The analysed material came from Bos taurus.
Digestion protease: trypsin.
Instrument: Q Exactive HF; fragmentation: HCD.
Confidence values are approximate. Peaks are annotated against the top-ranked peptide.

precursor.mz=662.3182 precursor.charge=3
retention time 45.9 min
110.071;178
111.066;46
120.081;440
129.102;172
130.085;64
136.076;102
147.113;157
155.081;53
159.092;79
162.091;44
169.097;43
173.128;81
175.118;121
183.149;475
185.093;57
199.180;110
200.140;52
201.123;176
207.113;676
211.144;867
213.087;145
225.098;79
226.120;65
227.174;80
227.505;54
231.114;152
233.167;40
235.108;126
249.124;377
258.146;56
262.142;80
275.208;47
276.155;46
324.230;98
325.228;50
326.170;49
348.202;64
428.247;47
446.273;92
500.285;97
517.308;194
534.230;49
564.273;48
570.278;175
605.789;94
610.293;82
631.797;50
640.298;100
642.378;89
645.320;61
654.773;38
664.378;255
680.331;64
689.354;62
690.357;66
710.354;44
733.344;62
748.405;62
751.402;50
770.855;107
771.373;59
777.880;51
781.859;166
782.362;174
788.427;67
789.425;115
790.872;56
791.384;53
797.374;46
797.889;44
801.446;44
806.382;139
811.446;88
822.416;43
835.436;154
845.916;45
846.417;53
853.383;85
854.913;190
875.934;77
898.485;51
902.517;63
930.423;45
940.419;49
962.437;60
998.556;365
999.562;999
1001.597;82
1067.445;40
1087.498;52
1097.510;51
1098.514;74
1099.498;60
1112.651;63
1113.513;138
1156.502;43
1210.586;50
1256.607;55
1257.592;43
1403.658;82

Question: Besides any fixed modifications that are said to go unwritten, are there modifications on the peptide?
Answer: No reportable modification.

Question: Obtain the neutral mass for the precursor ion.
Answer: Take the m/z, subtract 1.00728, multiply what remains by 3, and you get 1983.933 Da.

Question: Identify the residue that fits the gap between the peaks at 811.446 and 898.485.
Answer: Subtraction gives 87.039, which matches the residue mass of serine (S) (87.032).

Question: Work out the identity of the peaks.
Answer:
ion	m/z
y1 +K	147.113
y2 +K	275.208
y4 +GN	446.273
y5 +A	517.308
y6 +F	664.378
y7 +F	811.446
y8 +S	898.485
y12	1403.658
y13^2 +H	770.855
y15^2 +PL	875.934
b2 +SF	235.108
y1-H2O	129.102
y1-NH3	130.085
y5-NH3	500.285
b10-H2O	1156.502
a2	207.113
int. PLH	348.202
imm. H	110.071
imm. F	120.081

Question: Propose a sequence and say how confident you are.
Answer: SFPLHFDENSFFAGNKK
Certainty: 0.90

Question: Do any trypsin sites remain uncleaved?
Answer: The missed-cleavage count is 1, with no cut after K16.

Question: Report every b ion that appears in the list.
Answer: b2.